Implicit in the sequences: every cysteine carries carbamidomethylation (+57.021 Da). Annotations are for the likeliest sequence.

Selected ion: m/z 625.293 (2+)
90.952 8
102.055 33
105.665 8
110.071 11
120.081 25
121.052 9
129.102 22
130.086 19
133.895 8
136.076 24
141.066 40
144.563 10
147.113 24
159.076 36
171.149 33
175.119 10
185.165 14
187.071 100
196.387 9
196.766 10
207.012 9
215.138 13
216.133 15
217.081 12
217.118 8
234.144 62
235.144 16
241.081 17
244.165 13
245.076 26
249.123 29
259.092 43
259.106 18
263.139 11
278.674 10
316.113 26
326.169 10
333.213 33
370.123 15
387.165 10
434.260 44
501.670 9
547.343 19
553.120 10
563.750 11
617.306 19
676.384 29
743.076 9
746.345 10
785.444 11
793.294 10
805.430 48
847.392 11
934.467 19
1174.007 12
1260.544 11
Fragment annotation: 147.113 y1, 234.144 y2, 333.213 y3, 434.260 y4, 547.343 y5, 676.384 y6, 805.430 y7, 934.467 y8, 187.071 b2, 316.113 b3, 129.102 y1-H2O, 130.086 y1-NH3, 216.133 y2-H2O, 217.118 y2-NH3, 159.076 a2, 215.138 internal LT, 217.081 internal DE-CO, 241.081 internal EE-H2O, 245.076 internal DE, 259.092 internal EE, 102.055 imm E
Putative IDs:
1. ADEEEELTVSK	confident, 99%
Calculated monoisotopic mass: 1248.5721 Da | Share of listed intensity explained: 57% | Backbone bonds with an ion: 9 of 10 | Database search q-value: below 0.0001 | Protein: Nucleosome assembly protein 1-like 1 (nap1l1, A0A8C4DS60) | Species: Dicentrarchus labrax | Residues whose order the peaks leave open: A1-D2

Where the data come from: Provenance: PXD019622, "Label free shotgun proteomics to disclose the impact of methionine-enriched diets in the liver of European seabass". Species of origin: Dicentrarchus labrax. Recorded for this sample: material: liver; time: 85 days of feeding. Proteolysis was carried out with trypsin. Instrument used: Q Exactive.